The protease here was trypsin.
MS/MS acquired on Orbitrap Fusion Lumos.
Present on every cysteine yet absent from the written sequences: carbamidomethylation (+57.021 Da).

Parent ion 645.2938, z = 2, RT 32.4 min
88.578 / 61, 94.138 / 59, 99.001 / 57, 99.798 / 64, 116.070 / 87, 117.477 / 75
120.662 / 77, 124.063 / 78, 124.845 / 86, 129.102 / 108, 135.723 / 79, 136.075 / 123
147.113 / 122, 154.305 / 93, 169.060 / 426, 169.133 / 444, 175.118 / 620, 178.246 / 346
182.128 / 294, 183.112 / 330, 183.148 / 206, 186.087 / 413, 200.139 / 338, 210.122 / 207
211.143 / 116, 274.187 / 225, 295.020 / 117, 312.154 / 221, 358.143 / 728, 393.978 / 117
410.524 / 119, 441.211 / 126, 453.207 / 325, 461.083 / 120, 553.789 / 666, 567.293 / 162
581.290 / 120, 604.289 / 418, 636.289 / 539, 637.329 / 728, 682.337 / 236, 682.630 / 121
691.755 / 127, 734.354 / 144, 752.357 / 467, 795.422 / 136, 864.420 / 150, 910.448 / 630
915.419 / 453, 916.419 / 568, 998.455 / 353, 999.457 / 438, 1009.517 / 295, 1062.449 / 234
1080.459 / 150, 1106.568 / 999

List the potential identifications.
* QVM[Oxidation]YDAIYDR - 0.99

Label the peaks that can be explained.
175.12 = y1, 453.21 = y3, 637.33 = y5, 752.36 = y6, 915.42 = y7, 1062.45 = y8, 998.46 = y8-64, 210.12 = b2-18, 358.14 = b3-17, 200.14 = a2, 636.29 = parent-18(2+), 136.08 = immonium Y, 999.46 = y8-64 M+1

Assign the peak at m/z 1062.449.
m/z 1062.449 corresponds to y8, i.e. the last 8 residues (MYDAIYDR), charge 1+.

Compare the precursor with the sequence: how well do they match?
Theoretical m/z 645.2952; mass error -2.1 ppm.